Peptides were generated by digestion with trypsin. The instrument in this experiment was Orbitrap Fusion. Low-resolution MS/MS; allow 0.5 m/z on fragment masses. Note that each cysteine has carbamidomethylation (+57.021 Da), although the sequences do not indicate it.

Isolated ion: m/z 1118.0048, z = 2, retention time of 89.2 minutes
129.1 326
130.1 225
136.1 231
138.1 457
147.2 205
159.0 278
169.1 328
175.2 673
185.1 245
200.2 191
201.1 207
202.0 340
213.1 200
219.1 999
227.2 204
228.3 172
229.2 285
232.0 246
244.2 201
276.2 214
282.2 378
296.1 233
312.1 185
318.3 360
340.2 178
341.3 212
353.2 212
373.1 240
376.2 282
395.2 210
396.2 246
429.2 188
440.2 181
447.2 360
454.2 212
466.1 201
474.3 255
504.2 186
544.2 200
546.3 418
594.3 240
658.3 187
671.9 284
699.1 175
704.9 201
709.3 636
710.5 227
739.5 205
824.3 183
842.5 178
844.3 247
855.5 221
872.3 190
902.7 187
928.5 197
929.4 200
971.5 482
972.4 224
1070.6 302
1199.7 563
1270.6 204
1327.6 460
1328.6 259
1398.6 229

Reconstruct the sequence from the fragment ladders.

The uncharged mass of the precursor at m/z 1118.0048 (2+) is 2233.995 Da.

y ions, from the C-terminus, starting at water plus a proton (19.018):
y1 175.2: +156.2 = R
y 546.3: +371.1 = an unresolved gap
y 709.3: +163.0 = Y
y 824.3: +115.0 = D
y 971.5: +147.2 = F
y 1070.6: +99.1 = V
y 1199.7: +129.1 = E
y 1270.6: +70.9 = A
y 1327.6: +57.0 = G
y 1398.6: +71.0 = A
Mass difference, last y ion to MH+: 836.4 = an unresolved gap

b series, N-terminal end first, starting from the mass of a proton (1.007):
b2 219.1: +218.1 = perhaps A + F, or A + M(+15.99), or M + S (order unknown)
b3 318.3: +99.2 = V
b4 447.2: +128.9 = E
b5 594.3: +147.1 = F

From b 594.3, y 1398.6 and the neutral mass: 243.1 = perhaps D + K/Q, or E + N, or G + W, or R + S (order unknown)

Combined: [218.1]VEF[243.1]AGAEVFDY[371.1]R. These steps give only the mass of each gap.

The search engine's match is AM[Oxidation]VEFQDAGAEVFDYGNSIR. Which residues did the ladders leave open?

Gap 218.1 -> AM[Oxidation] (218.073)
Gap 243.1 -> QD (243.086)
Gap 371.1 -> GNSI (371.180)
The whole peptide comes to 2233.995 Da, against 2233.995 measured.

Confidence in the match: near certain
Explained peaks: 136.1 imm Y, 175.2 y1, 201.1 b2-H2O, 219.1 b2, 318.3 b3, 429.2 b4-H2O, 447.2 b4, 546.3 y5, 594.3 b5, 709.3 y6, 710.5 y6 13C, 824.3 y7, 971.5 y8, 972.4 y8 13C, 1070.6 y9, 1199.7 y10, 1270.6 y11, 1327.6 y12, 1328.6 y12 13C, 1398.6 y13